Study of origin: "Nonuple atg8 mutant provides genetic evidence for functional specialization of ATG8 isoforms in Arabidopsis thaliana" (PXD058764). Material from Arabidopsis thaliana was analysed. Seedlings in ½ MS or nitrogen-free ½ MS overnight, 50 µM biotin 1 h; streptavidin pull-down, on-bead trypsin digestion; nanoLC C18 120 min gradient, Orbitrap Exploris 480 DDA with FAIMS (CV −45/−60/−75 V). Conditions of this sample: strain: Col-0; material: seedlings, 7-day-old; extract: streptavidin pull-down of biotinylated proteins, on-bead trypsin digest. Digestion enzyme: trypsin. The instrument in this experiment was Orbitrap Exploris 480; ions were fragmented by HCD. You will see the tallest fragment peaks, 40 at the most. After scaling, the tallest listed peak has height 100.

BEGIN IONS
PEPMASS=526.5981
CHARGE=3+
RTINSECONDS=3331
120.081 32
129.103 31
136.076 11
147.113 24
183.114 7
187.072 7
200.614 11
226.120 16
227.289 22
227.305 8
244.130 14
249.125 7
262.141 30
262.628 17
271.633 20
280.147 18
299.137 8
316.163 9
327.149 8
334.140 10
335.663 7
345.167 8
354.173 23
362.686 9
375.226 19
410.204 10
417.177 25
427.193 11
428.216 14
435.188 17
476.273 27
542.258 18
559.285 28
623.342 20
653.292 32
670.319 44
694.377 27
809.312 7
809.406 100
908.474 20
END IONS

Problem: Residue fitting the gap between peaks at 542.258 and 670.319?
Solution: The gap comes to 128.061. The residue that fits is glutamine (Q), residue mass 128.059.

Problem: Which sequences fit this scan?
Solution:
1. KDPSNQVDAFTIDK (prob. 99%)

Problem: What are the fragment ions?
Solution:
- 120.081: immonium F
- 129.103: y1-H2O
- 147.113: y1
- 187.072: int(DA)
- 226.120: b2-H2O
- 244.130: b2
- 249.125: int(FT)
- 262.141: y2
- 262.628: b5-H2O++
- 271.633: b5++
- 299.137: int(PSN)
- 327.149: b6-NH3++
- 334.140: int(DAF)
- 335.663: b6++
- 375.226: y3
- 410.204: b4-H2O
- 427.193: int(PSNQ)
- 428.216: b4
- 435.188: int(DAFT)
- 476.273: y4
- 542.258: b5
- 623.342: y5
- 653.292: b6-NH3
- 670.319: b6
- 694.377: y6
- 809.406: y7
- 908.474: y8

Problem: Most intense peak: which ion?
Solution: The m/z 809.406 peak is y7, meaning the last 7 residues (DAFTIDK), charge 1+.

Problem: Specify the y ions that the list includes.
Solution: y1, y2, y3, y4, y5, y6, y7 and y8.